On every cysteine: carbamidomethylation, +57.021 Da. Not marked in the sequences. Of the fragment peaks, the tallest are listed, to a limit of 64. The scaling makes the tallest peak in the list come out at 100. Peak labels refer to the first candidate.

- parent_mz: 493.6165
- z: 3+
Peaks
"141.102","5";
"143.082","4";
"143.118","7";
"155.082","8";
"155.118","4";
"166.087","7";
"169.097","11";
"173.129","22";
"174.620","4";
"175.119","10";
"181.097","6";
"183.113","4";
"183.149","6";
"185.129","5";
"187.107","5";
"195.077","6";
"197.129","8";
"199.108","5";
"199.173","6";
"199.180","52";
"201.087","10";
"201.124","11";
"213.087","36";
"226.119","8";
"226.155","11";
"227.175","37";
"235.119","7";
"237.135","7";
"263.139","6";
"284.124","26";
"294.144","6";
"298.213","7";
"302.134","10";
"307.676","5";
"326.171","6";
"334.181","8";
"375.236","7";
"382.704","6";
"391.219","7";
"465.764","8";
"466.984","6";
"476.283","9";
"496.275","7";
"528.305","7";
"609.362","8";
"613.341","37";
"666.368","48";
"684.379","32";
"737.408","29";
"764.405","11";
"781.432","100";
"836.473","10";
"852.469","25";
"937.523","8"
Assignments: 613.341 y6, 684.379 y7, 781.432 y8, 391.219 y8²⁺, 852.469 y9, 227.175 b2, 298.213 b3, 528.305 b5, 213.087 y2-NH3, 284.124 y3-NH3, 334.181 y7-NH3²⁺, 764.405 y8-NH3, 382.704 y8-NH3²⁺, 609.362 b6-H2O, 199.180 a2, 141.102 int AP-CO, 169.097 int AP, 173.129 int TV-CO, 183.113 int TV-H2O, 185.129 int LA, 201.087 int AE, 201.124 int TV, 302.134 int AET
Proposed sequence: LLAETVAPAVRGANP [0.99]
PTMs: none
Precursor error: +1.6 ppm
Intensity explained: 64%
Bond coverage: 7 of 14
From protein: Extended synaptotagmin-1 (Esyt1, Q3U7R1)
Residues: 150-164
Observed mass: 1477.828 Da

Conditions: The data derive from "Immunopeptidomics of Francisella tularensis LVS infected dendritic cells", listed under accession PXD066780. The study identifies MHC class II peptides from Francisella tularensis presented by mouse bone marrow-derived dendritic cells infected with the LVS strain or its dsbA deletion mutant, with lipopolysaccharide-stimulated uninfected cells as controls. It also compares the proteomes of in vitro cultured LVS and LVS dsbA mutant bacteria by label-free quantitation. The peptides went into the measurement without being digested by a protease. Instrument | Q Exactive.